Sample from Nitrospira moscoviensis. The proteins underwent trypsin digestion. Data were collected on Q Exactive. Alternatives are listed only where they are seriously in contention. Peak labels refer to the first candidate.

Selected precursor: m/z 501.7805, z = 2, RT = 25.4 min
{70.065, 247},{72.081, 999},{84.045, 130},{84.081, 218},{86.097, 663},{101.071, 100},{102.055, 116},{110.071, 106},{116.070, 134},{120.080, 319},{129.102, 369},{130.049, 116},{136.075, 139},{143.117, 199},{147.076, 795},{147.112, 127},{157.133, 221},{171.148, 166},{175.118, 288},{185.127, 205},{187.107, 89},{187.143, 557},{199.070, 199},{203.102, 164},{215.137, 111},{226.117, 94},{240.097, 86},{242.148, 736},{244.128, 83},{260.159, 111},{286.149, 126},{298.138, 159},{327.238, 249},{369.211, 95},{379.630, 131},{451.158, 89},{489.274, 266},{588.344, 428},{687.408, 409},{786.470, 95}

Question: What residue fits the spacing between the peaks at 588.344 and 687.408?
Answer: A difference of 99.064 is observed; it matches valine (V), residue mass 99.068.

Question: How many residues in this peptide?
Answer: 9 residues long.

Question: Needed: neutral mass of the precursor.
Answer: It is 1001.546 Da, since (m/z − 1.00728) × 2 gives that value.

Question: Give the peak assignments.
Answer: y1 +R 175.118, y4 +TNV 489.274, y5 +V 588.344, y6 +V 687.408, y7 +V 786.470, b2-18 199.070, b3-18 298.138, a1 102.055, V immonium 72.081, E-18 immonium 84.045

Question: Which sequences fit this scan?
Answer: ESVVVTNVR - confident, 99%

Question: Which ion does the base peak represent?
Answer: That's V immonium at m/z 72.081, in other words the immonium ion of valine.

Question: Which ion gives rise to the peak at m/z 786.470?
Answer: The annotation at m/z 786.470 is y7, which stands for the last 7 residues (VVVTNVR), charge 1+.

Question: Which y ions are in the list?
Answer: y1, y4, y5, y6 and y7.

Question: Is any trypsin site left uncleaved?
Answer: No site was missed.